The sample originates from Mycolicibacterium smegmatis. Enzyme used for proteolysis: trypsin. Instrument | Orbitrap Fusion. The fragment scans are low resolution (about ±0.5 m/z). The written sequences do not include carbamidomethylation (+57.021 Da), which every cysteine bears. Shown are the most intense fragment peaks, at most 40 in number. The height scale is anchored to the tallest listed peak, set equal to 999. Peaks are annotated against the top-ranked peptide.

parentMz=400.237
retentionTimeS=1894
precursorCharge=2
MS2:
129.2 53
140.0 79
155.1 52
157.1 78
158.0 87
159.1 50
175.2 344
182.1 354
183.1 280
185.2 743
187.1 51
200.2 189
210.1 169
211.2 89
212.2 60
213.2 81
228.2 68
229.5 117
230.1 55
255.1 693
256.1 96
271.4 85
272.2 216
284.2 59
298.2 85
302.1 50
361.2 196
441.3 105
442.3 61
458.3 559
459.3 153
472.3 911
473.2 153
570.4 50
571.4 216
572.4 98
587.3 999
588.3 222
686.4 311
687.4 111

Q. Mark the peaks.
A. 175.2 [y1] | 272.2 [y2] | 472.3 [y4] | 587.3 [y5] | 686.4 [y6] | 213.2 [b2] | 157.1 [y1-H2O] | 158.0 [y1-NH3] | 255.1 [y2-NH3] | 570.4 [y5-NH3] | 185.2 [a2] | 473.2 [y4 M+1] | 588.3 [y5 M+1] | 687.4 [y6 M+1]

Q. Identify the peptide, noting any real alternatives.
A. IVDSLPR (99%)